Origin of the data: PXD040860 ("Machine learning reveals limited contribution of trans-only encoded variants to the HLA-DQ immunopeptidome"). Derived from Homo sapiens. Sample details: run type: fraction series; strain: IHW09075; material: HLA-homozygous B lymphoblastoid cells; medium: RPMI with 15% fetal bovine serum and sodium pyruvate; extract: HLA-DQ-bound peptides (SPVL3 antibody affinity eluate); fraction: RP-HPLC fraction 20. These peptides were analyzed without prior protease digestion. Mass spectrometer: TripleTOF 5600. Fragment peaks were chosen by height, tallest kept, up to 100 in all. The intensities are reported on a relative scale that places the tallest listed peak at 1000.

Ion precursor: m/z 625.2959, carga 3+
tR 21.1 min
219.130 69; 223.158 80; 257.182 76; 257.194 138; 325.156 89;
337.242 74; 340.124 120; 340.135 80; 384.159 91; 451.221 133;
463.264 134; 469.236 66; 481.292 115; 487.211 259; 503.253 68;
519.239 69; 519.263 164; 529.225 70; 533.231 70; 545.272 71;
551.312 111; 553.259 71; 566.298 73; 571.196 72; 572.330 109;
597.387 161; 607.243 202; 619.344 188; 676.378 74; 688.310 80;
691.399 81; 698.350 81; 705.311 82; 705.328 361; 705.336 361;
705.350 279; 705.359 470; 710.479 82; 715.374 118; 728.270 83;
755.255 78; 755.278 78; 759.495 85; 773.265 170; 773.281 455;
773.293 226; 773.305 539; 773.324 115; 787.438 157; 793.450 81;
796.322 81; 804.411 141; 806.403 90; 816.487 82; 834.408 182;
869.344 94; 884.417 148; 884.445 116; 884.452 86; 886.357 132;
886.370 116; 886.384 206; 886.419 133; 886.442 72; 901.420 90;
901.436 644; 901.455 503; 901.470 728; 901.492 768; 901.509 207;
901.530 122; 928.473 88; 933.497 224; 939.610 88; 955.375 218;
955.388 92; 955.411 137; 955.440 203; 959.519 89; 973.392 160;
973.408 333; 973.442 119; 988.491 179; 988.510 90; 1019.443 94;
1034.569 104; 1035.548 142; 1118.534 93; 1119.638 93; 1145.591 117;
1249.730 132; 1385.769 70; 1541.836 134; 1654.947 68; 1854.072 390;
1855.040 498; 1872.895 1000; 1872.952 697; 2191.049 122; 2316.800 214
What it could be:
#1 DSHFDGNISPVWTREN (almost certain, 99%)
PTMs: none
Theoretical neutral mass: 1872.8391 Da
Explained intensity: 18%
Cleavages seen: 8 of 15
Residues the ladder does not order: D1-H3, D5-N7, T13-N16
Matched peaks: 901.455 y7 | 773.281 b7 | 705.328 y5 | 973.408 b9 | 487.211 b4 | 988.491 y8 | 519.263 y4 | 884.417 y7-NH3 | 804.411 y6 | 451.221 y7^2 | 340.124 b3 | 886.370 b8 | 869.344 b8-NH3 | 955.388 b9-H2O | 688.310 y5-NH3 | 755.278 b7-H2O